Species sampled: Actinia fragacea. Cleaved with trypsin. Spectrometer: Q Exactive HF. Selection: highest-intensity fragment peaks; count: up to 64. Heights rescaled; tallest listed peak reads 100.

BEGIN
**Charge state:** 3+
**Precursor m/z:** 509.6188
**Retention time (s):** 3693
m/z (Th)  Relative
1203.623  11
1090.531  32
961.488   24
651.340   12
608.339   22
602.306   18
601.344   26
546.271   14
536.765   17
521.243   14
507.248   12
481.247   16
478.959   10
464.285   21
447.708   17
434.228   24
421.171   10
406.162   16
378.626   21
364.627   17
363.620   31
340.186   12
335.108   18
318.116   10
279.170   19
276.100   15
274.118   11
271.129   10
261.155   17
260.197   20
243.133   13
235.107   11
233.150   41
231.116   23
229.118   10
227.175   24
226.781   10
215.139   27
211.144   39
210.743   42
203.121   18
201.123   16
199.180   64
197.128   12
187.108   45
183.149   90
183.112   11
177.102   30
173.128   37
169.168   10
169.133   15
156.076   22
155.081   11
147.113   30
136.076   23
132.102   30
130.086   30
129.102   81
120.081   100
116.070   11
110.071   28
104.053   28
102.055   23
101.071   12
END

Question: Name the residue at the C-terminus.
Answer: Lysine [K].

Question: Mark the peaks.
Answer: 120.08 immonium F | 129.10 y1-H2O | 199.18 a2 | 1090.53 y9 | 147.11 y1 | 130.09 y1-NH3 | 110.07 immonium H | 601.34 y5 | 227.18 b2 | 434.23 y11³⁺ | 961.49 y8 | 102.06 immonium E | 464.29 y4 | 260.20 y2 | 602.31 y10²⁺ | 536.77 y9-H2O²⁺ | 481.25 y8²⁺ | 340.19 internal-PLE | 1203.62 y10

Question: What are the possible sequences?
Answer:
#1 LLPLESC[+57.0215]IHGFLK: secure, 99%